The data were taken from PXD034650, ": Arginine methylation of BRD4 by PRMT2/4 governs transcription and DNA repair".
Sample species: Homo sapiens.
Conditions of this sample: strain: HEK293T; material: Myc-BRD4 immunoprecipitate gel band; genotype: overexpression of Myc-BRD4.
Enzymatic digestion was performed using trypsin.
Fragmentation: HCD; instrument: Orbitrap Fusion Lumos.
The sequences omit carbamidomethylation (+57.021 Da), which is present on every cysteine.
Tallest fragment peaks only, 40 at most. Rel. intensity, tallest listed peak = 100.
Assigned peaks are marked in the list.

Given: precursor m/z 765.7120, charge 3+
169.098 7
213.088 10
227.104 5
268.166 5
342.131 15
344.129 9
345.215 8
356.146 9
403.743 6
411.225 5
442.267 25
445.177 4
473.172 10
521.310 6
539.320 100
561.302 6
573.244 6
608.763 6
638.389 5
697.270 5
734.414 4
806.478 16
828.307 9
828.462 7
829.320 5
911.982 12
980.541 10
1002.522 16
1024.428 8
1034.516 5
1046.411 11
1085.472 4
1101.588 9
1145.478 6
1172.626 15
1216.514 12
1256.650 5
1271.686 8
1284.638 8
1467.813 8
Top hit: unassigned